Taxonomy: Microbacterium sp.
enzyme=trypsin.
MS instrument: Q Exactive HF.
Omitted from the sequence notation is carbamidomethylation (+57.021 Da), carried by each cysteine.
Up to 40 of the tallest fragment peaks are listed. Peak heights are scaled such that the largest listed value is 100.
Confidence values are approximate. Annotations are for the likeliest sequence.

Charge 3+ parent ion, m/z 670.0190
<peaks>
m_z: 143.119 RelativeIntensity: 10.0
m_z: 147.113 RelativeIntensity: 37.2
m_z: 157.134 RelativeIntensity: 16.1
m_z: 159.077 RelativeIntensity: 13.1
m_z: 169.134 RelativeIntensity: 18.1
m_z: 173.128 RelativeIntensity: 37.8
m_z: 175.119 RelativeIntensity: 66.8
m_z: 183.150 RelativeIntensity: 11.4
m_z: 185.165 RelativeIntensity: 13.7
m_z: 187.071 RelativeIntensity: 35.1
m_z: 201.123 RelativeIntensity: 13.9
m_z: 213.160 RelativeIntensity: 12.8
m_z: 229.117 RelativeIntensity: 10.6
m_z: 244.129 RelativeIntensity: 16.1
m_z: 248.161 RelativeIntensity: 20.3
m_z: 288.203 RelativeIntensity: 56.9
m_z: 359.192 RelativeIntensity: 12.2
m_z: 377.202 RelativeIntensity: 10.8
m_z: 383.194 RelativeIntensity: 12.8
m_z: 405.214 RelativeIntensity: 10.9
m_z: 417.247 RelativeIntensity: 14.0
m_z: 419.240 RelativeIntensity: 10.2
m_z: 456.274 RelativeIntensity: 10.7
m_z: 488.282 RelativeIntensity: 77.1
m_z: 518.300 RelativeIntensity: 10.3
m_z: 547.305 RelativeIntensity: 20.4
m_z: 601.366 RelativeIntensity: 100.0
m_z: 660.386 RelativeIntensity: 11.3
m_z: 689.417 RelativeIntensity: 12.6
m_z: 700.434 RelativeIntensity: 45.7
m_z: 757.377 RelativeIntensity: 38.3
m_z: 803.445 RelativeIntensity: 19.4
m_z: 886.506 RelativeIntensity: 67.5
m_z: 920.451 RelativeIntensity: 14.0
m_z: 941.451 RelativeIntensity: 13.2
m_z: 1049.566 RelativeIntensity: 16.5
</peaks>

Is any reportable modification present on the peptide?
No, none to report.

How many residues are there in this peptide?
19 amino acid residues.

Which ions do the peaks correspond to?
| m/z | ion |
|---|---|
| 159.077 | internal-GE-CO |
| 175.119 | y1 |
| 185.165 | internal-VI-CO |
| 187.071 | internal-GE |
| 201.123 | internal-EV-CO |
| 213.160 | internal-VI |
| 229.117 | internal-EV |
| 288.203 | y2 |
| 383.194 | internal-PVGE |
| 405.214 | b4 |
| 417.247 | y3 |
| 488.282 | y4 |
| 601.366 | y5 |
| 700.434 | y6 |
| 886.506 | y8 |
| 1049.566 | y9 |

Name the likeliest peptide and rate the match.
VGFTPVGETAYGEVIAEIR
P(correct): 99%